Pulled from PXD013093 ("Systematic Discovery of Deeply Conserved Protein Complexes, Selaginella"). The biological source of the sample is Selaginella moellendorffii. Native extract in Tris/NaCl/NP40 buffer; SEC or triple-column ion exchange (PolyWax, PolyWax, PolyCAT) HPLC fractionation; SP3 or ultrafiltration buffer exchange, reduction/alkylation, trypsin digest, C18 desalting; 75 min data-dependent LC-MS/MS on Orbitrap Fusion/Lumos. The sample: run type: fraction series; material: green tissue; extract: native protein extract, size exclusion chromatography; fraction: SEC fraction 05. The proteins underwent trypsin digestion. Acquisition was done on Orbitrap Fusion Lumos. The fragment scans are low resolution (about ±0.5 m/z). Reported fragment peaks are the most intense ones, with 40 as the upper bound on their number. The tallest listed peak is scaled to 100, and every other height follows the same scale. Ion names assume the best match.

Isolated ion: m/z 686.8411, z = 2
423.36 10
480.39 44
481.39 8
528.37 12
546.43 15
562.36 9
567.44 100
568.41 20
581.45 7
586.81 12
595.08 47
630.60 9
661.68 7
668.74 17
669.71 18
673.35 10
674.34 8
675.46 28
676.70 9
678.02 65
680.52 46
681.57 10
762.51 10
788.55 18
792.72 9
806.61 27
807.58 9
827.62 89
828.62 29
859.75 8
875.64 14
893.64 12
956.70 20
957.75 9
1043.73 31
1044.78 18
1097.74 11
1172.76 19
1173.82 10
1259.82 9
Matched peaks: y3+ (423.36) | y4+ (480.39) | y4+ iso1 (481.39) | b5-H2O+ (528.37) | b5+ (546.43) | y5+ (567.44) | y5+ iso1 (568.41) | y11++ (630.60) | b6-H2O+ (675.46) | prec-H2O++ (678.02) | y6+ (680.52) | y6+ iso1 (681.57) | b7-H2O+ (788.55) | b7+ (806.61) | b7+ iso1 (807.58) | y7+ (827.62) | y7+ iso1 (828.62) | b8-H2O+ (875.64) | b8+ (893.64) | y8+ (956.70) | y8+ iso1 (957.75) | y9+ (1043.73) | y9+ iso1 (1044.78) | b10+ (1097.74) | y10+ (1172.76) | y10+ iso1 (1173.82) | y11+ (1259.82)
Suggested sequence: ISESEFISGFTR
Match confidence: 0.99
Modifications: none
Formula: C61H93N15O21
Monoisotopic mass: 1371.6670 Da
Mass error: +0.4 ppm
Intensity explained: 80%
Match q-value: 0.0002
Measured neutral mass: 1371.668 Da
Stretches of unproven order: T11-R12